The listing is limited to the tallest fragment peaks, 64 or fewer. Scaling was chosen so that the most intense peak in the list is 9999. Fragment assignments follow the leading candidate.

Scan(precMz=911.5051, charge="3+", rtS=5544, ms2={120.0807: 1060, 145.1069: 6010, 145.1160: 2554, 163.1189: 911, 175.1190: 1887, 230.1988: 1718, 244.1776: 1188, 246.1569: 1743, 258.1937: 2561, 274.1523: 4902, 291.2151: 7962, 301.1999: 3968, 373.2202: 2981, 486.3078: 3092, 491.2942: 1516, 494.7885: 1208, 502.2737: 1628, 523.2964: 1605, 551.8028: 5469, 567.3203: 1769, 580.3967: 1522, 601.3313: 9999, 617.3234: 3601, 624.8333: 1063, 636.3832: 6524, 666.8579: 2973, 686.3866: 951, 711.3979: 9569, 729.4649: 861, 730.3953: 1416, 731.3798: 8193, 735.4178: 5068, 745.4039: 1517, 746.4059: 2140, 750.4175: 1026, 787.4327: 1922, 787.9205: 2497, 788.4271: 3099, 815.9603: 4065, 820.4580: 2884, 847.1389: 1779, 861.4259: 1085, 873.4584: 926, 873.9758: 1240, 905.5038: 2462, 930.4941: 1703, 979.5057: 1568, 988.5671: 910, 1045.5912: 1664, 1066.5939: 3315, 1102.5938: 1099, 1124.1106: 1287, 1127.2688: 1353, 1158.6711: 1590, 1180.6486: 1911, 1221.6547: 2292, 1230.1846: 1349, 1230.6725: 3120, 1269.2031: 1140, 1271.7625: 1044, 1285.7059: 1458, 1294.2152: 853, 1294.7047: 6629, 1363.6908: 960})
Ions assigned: 291.22 is y1 +K(+144.10) | 491.29 is y3 +AE | 735.42 is y5 +PF | 988.57 is y7 +PR | 494.79 is y7++ | 1045.59 is y8 +G | 523.30 is y8++ | 1158.67 is y9 +L | 1271.76 is y10 +L | 636.38 is y10++ | 815.96 is y13++ +MVE | 930.49 is y15++ +ND | 1066.59 is y16++ +K(+144.10) | 1124.11 is y17++ +D | 1180.65 is y18++ +L | 787.43 is y18+++ | 1230.18 is y19++ +V | 820.46 is y19+++ | 274.15 is b1 +(+144.10)-E | 373.22 is b2 +V | 486.31 is b3 +L | 601.33 is b4 +D | 1102.59 is b7 +K(+144.10)ND | 551.80 is b7++ | 617.32 is b8++ +M | 666.86 is b9++ +V | 731.38 is b10++ +E | 787.92 is b11++ +L | 1221.65 is b19++ | 905.50 is precursor-H2O+++ | 502.27 is internal DK(+144.10)N | 120.08 is imm F | 145.11 is whole tag | 788.43 is b11++ M+1 | 1230.67 is y19++ M+1
Candidates, best first:
* (+144.10)-EVLDK(+144.10)NDMVELLGPRPFAEK(+144.10) - confident
Mods: an iTRAQ 4-plex tag on the N-terminus, an iTRAQ 4-plex tag on K5 and an iTRAQ 4-plex tag on K20 | Formula: C114[13C]9H202N29[15N]3O35S | Monoisotopic mass: 2731.4944 Da | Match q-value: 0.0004 | Organism: Homo sapiens | Residues whose order the peaks leave open: N6-D7, P14-R15, P16-F17, A18-E19

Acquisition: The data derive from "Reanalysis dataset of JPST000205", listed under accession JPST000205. Source organism: Homo sapiens. Sample conditions: strain: HCT116; material: cells; health: colorectal cancer; itraq mix: metastatic clone (116, 117) vs non-metastatic parent clone (114, 115). Protein cleavage by trypsin. Spectra from LTQ Orbitrap Velos.